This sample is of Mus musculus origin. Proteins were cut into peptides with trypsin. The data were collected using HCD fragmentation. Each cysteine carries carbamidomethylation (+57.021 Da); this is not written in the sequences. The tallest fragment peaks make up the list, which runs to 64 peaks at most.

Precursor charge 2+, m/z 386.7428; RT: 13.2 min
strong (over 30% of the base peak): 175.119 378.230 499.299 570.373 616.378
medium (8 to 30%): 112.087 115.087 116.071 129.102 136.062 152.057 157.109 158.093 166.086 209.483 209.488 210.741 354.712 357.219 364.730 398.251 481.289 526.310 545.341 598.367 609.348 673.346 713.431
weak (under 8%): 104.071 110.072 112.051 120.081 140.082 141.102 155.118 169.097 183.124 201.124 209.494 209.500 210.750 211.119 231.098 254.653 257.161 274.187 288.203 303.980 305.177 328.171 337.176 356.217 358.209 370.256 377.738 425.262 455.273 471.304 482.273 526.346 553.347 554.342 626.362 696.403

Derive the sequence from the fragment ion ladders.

Precursor at m/z 386.7428 and 2+, hence neutral mass 771.471 Da.

Take water plus a proton (19.018) as the start and read the y series from the C-terminus:
y1 175.119: +156.101 = R
y2 274.187: +99.068 = V
y 545.341: +271.154 = an unread stretch
y 616.378: +71.037 = A
From the end of the y ladder to the whole peptide (MH+): 156.10 = R

b ions: N-terminus first, starting mass one proton (1.007):
b 398.251: +397.244 = an unread stretch
b 499.299: +101.048 = T
b 598.367: +99.068 = V
Spacing between the final b ion and MH+ minus water: 156.10 = R

Joining the ladders at b 398.251 and y 545.341: 170.11 = tentatively A + V, or G + L/I, order unknown

That gives RA{170.11}TVR; these steps do not settle the rest.

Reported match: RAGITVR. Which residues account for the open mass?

Gap 170.11 -> GI (170.106)
The whole peptide comes to 771.472 Da, against 771.471 measured.

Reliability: very high, 99%
What each peak is: [(175.12, "y1 +R"), (274.19, "y2 +V"), (545.34, "y5 +GIT"), (616.38, "y6 +A"), (398.25, "b4"), (499.30, "b5 +T"), (598.37, "b6 +V"), (157.11, "y1-H2O"), (158.09, "y1-NH3"), (257.16, "y2-NH3"), (358.21, "y3-NH3"), (211.12, "b2-NH3"), (481.29, "b5-H2O"), (482.27, "b5-NH3"), (370.26, "a4"), (471.30, "a5"), (570.37, "a6"), (377.74, "precursor-H2O^2"), (378.23, "precursor-NH3^2"), (201.12, "int. TV"), (112.09, "imm(R-NH3)")]